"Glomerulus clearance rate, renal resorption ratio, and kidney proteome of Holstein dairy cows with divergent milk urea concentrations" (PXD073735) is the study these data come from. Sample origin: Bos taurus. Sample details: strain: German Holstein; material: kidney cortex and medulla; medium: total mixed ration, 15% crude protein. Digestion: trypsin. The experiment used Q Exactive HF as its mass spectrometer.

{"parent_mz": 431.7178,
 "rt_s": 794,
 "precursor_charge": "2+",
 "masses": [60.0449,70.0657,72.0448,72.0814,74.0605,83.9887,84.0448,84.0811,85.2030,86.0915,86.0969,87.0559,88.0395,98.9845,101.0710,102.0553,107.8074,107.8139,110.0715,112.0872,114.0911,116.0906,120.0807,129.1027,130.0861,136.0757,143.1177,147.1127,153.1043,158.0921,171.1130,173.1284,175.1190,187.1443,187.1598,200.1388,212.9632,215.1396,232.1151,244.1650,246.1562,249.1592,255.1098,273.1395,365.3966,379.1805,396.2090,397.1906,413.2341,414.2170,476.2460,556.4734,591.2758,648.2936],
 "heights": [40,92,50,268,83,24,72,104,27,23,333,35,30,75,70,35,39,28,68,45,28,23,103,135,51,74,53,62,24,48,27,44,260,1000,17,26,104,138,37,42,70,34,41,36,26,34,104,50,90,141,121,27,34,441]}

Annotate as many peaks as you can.
74.0605: a1, 84.0448: immonium E-H2O, 86.0969: immonium L/I, 88.0395: immonium D, 102.0553: immonium E, 112.0872: immonium R-NH3, 143.1177: int LG-CO, 158.0921: y1-NH3, 171.1130: int LG, 175.1190: y1, 187.1443: a2, 215.1396: b2, 244.1650: a3, 246.1562: y2, 476.2460: y4, 591.2758: y5, 648.2936: y6

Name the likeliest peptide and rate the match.
* TLGDTEAR (0.99)